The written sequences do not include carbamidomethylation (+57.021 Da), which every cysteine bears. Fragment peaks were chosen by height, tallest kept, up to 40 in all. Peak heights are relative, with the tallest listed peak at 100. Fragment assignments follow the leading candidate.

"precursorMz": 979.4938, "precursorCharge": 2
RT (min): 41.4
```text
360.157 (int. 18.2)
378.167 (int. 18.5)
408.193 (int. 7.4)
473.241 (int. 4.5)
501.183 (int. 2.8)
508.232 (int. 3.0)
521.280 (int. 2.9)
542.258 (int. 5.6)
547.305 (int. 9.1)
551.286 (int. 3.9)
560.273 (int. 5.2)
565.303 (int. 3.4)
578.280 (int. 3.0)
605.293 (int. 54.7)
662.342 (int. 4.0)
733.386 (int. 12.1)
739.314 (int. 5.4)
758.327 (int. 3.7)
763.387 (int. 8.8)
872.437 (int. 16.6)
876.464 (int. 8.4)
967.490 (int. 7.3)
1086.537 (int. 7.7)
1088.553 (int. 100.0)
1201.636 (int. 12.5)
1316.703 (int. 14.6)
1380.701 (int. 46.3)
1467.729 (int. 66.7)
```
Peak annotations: no assignments
Ranked matches: no reliable match
Observed mass: 1956.973 Da

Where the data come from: Species: Arabidopsis thaliana. The sample: strain: Col-0; time: 2.5 weeks growth; medium: soil, 16 hour photoperiod. Peptides were generated by digestion with trypsin. Analysis was carried out on Q Exactive.